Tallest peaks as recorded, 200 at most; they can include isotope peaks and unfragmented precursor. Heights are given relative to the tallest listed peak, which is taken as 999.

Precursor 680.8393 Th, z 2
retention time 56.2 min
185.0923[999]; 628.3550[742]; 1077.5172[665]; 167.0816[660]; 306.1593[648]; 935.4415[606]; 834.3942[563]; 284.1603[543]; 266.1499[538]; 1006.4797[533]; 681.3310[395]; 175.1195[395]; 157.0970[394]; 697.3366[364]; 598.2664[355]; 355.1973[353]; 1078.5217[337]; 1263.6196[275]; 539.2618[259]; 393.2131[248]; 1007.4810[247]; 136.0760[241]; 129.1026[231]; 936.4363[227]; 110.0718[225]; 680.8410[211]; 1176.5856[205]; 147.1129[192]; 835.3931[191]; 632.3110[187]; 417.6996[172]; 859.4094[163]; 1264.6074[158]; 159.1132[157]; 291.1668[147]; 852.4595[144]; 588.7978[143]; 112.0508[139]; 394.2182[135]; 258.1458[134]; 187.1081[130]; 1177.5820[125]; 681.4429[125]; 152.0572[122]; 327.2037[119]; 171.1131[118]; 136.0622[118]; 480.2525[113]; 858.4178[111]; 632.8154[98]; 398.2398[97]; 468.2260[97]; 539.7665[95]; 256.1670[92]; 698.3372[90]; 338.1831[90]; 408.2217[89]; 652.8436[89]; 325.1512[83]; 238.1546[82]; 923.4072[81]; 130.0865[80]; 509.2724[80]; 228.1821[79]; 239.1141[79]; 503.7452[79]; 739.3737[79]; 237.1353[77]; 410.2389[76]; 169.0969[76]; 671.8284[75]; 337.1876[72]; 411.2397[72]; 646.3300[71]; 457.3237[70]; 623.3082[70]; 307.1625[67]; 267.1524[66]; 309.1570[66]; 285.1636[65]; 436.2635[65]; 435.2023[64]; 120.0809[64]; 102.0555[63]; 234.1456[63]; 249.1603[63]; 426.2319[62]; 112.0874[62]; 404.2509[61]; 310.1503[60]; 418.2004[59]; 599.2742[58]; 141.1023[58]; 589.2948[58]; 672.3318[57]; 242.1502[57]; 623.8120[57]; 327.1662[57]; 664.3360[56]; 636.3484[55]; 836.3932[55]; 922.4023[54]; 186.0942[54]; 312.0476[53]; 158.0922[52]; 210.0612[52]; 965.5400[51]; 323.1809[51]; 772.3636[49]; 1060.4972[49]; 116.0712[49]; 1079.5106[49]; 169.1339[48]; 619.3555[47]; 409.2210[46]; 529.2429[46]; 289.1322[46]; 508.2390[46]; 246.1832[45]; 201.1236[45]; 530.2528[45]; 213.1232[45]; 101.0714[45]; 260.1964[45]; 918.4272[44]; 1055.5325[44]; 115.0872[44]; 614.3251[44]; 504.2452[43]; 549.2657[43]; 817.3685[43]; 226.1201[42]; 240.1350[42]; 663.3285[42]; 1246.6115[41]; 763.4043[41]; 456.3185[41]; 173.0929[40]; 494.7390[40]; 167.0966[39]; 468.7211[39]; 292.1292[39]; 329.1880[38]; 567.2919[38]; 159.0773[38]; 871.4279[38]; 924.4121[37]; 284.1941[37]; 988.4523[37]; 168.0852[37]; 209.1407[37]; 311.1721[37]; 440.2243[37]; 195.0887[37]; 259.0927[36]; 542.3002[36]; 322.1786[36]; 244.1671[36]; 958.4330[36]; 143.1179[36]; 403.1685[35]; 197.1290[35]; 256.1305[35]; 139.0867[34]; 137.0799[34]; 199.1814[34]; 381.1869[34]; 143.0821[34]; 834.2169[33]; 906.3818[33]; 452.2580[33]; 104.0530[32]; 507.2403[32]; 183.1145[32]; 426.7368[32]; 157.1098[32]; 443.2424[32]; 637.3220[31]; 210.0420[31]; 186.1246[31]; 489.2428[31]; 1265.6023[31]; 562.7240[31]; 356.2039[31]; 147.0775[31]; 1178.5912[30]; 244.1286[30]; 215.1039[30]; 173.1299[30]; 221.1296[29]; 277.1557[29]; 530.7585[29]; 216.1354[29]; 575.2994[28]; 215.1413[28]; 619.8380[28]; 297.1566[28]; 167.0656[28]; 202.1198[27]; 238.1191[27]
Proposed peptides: {"PSVAATHVYEMR": "confident, 99%"}
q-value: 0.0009
Peak identities: 102.0555 (imm(E)), 104.0530 (imm(M)), 110.0718 (imm(H)), 112.0874 (imm(R-NH3)), 115.0872 (internal-AA-CO), 136.0760 (imm(Y)), 137.0799 (imm(Y) M+1), 143.0821 (internal-AA), 143.1179 (internal-VA-CO), 157.0970 (a2), 157.1098 (y1-H2O), 158.0922 (y1-NH3), 159.1132 (internal-SV-CO), 167.0816 (b2-H2O), 168.0852 (b2-H2O M+1), 169.0969 (internal-SV-H2O), 171.1131 (internal-VA), 173.0929 (internal-AT), 175.1195 (y1), 185.0923 (b2), 186.0942 (b2 M+1), 187.1081 (internal-SV), 209.1407 (internal-HV-CO), 226.1201 (internal-AAT-H2O), 237.1353 (internal-HV), 239.1141 (internal-TH), 240.1350 (internal-SVA-H2O), 242.1502 (internal-VAA), 244.1286 (internal-AAT), 256.1670 (a3), 258.1458 (internal-SVA), 266.1499 (b3-H2O), 267.1524 (b3-H2O M+1), 284.1603 (b3), 285.1636 (b3 M+1), 289.1322 (y2-NH3), 306.1593 (y2), 307.1625 (y2 M+1), 310.1503 (internal-ATH), 327.2037 (a4), 337.1876 (b4-H2O), 338.1831 (internal-THV), 355.1973 (b4), 356.2039 (b4 M+1), 381.1869 (internal-AATH), 398.2398 (a5), 408.2217 (b5-H2O), 409.2210 (internal-ATHV), 417.6996 (y6^2), 418.2004 (y6^2 M+1), 426.2319 (b5), 435.2023 (y3), 468.2260 (y7^2), 494.7390 (y8-H2O^2), 503.7452 (y8^2), 504.2452 (y8^2 M+1), 509.2724 (b6-H2O), 529.2429 (internal-HVYE), 530.2528 (y9-H2O^2), 530.7585 (y9-H2O^2 M+1), 539.2618 (y9^2), 539.7665 (y9^2 M+1), 588.7978 (y10^2), 589.2948 (y10^2 M+1), 598.2664 (y4), 599.2742 (y4 M+1), 623.3082 (y11-H2O^2), 623.8120 (y11-H2O^2 M+1), 632.3110 (y11^2), 632.8154 (y11^2 M+1), 636.3484 (a7), 646.3300 (b7-H2O), 664.3360 (b7), 671.8284 (precursor-H2O^2), 672.3318 (precursor-H2O^2 M+1), 680.8410 (precursor^2), 697.3366 (y5), 698.3372 (y5 M+1), 763.4043 (b8), 817.3685 (y6-NH3), 834.3942 (y6), 835.3931 (y6 M+1), 836.3932 (y6 M+2), 918.4272 (y7-NH3), 935.4415 (y7), 1006.4797 (y8), 1007.4810 (y8 M+1), 1060.4972 (y9-NH3), 1077.5172 (y9), 1078.5217 (y9 M+1), 1176.5856 (y10), 1177.5820 (y10 M+1), 1178.5912 (y10 M+2), 1263.6196 (y11)

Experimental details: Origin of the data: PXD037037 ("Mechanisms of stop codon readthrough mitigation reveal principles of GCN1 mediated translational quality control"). Species in the dataset: Caenorhabditis elegans and Homo sapiens. The peptides come from proteins digested with trypsin. Acquired on Q Exactive HF with HCD.